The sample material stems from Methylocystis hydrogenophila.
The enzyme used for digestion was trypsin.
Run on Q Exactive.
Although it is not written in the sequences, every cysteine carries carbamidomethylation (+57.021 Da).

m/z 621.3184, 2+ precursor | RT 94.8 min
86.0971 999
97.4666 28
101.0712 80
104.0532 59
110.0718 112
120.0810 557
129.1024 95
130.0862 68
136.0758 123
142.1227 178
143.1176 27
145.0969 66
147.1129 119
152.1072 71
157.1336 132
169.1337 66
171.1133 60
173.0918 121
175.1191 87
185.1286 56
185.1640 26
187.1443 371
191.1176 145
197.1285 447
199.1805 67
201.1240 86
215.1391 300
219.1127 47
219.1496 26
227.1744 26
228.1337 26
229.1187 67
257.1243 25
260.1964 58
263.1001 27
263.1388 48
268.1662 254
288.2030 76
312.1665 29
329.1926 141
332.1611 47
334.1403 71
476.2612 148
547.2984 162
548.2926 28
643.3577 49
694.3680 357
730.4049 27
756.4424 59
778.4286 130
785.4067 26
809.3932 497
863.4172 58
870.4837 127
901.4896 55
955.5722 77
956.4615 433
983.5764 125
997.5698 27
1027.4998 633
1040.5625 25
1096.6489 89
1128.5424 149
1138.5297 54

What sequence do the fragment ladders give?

Precursor at m/z 621.3184 and 2+, hence neutral mass 1240.622 Da.

Here is the y series, read from the C-terminus and starting from water plus a proton (19.018):
y1 175.1191: +156.1013 = R
y3 329.1926: +154.0735 = possibly G + P (order not shown)
y4 476.2612: +147.0686 = F
y5 547.2984: +71.0372 = A
y6 694.3680: +147.0696 = F
y7 809.3932: +115.0252 = D
y8 956.4615: +147.0683 = F
y9 1027.4998: +71.0383 = A
y10 1128.5424: +101.0426 = T
Step from the last y ion to MH+: 113.09 = L/I

From these steps alone: LTAFDFAF<154.0735>R. L stands for leucine or isoleucine, which have the same mass.

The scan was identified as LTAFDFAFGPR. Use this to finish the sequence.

The gap of 154.0735 is GP, calculated 154.074.
Total: 1240.624 Da calculated, 1240.622 Da from the precursor.

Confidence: confident, 99%
Annotation: 86.0971 -> immonium L/I, 120.0810 -> immonium F, 145.0969 -> internal TA-CO, 173.0918 -> internal TA, 175.1191 -> y_1+, 187.1443 -> a_2+, 191.1176 -> internal AF-CO, 197.1285 -> b_2-H2O+, 215.1391 -> b_2+, 219.1127 -> internal AF, 263.1001 -> internal FD, 268.1662 -> b_3-H2O+, 312.1665 -> y_3-NH3+, 329.1926 -> y_3+, 334.1403 -> internal AFD, 476.2612 -> y_4+, 547.2984 -> y_5+, 694.3680 -> y_6+, 809.3932 -> y_7+, 956.4615 -> y_8+, 1027.4998 -> y_9+, 1128.5424 -> y_10+